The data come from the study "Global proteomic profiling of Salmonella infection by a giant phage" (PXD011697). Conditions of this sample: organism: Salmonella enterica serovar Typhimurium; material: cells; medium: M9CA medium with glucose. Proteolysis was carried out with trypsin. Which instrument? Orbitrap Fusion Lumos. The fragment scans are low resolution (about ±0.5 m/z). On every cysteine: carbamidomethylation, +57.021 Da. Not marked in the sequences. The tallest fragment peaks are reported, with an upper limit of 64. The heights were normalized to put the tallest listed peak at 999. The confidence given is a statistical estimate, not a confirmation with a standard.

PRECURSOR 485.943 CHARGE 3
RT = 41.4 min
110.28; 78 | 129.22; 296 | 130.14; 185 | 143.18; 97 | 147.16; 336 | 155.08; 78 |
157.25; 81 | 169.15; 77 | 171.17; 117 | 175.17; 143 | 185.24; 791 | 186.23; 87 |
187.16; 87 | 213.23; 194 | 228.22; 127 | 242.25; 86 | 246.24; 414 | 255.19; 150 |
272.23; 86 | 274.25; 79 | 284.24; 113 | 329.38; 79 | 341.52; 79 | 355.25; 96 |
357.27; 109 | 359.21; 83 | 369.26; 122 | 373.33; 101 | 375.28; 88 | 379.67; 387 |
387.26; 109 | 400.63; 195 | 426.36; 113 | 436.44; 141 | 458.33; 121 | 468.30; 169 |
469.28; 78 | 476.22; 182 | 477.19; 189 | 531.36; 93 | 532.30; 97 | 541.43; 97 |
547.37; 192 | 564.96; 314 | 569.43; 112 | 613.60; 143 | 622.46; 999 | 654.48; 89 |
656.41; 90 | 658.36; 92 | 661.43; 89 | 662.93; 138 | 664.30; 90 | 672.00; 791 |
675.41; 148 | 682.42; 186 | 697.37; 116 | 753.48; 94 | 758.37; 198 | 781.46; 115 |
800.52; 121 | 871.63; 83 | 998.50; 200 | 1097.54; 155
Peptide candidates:
1) LVDRPTVQATEVK [0.99]
Calculated monoisotopic mass: 1454.8093 Da | Matched intensity: 51% | Backbone bonds with an ion: 10 of 12 | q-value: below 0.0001 | Residues the ladder does not order: R4-T6
Peaks accounted for: y11++ 622.46, a2 185.24, y12++ 672.00, y2 246.24, y1 147.16, y10++ 564.96, b2 213.23, y5 547.37, b6 682.42, y4 476.22, y6 675.41, y2-H2O 228.22, y4-H2O 458.33, b7 781.46, y3-H2O 357.27, b10++ 541.43, b10-H2O++ 532.30, y6-NH3 658.36, y3 375.28, b6++ 341.52, y5++ 274.25, y6-H2O++ 329.38